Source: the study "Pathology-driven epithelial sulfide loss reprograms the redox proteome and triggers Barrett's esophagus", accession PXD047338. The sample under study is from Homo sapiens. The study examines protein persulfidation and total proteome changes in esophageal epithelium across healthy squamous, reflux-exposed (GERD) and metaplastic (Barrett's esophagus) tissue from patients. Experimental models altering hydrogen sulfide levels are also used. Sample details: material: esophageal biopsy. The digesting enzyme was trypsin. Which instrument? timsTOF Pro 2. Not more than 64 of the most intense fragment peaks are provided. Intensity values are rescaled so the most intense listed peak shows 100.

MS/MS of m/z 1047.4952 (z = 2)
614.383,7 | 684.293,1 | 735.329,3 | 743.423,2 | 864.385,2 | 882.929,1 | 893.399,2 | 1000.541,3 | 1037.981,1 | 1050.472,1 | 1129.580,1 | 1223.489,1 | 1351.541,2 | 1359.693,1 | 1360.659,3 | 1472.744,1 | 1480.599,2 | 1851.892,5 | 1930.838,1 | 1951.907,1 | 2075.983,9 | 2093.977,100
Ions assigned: 614.383 (y(6)) | 743.423 (y(7)) | 1000.541 (y(9)) | 1129.580 (y(10)) | 1472.744 (y(13)) | 1951.907 (y(18)) | 735.329 (b(8)) | 864.385 (b(9)) | 1223.489 (b(12)) | 1351.541 (b(13)) | 1480.599 (b(14)) | 1930.838 (b(19)-NH3) | 2093.977 (prec)
Proposed sequence: AATSSM[Oxidation]GLETEEQEPSIIGK
Confidence: probable
Could also be: -
Modified residues: oxidation on M6
Formula: C86H144N22O36S
Monoisotopic mass: 2092.9834 Da
Share of listed intensity explained: 84%
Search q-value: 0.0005
Source protein: Protein-glutamine gamma-glutamyltransferase E (TGM3, Q08188)
Observed mass: 2092.976 Da